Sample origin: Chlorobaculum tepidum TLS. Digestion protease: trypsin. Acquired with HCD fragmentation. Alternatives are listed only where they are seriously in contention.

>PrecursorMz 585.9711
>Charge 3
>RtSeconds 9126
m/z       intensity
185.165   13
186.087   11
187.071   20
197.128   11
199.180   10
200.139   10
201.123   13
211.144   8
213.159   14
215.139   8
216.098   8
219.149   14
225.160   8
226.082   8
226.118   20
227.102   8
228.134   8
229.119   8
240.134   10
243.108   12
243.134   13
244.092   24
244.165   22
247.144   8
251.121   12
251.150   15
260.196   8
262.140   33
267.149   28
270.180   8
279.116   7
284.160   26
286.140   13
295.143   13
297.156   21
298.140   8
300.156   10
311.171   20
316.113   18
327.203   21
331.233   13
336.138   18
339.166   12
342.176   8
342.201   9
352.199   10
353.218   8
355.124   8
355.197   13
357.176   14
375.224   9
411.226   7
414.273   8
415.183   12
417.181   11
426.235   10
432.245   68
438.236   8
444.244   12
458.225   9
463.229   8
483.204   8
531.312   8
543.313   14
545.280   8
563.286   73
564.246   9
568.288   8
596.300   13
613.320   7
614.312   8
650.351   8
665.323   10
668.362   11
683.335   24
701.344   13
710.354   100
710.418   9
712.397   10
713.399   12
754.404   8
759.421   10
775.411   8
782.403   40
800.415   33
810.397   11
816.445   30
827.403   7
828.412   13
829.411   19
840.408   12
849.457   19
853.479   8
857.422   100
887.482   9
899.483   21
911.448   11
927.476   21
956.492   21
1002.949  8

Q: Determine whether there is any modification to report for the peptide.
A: Modifications to report: none.

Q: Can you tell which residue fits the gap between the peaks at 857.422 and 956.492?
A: The observed gap, 99.070, agrees with the residue mass of valine (V), 99.068.

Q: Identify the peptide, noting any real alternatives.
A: ENIKESVVFFMGIDK, almost certain

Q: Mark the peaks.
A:
mz,ion
200.14,internal NI-CO
201.12,internal ID-CO
216.10,a2+
219.15,internal VF-CO
226.08,b2-H2O+
228.13,internal NI
229.12,internal ID
244.09,b2+
247.14,internal VF
251.12,internal FM-CO
262.14,y2+
267.15,internal FF-CO
279.12,internal FM
286.14,internal GID
295.14,internal FF
336.14,internal FMG
339.17,b3-H2O+
357.18,b3+
375.22,y3+
417.18,internal MGID
432.25,y4+
444.24,internal KESV
483.20,internal FFMG
545.28,y5-H2O+
563.29,y5+
596.30,b5-H2O+
614.31,b5+
683.34,b6-H2O+
701.34,b6+
710.35,y6+
782.40,b7-H2O+
800.42,b7+
857.42,y7+
899.48,b8+
956.49,y8+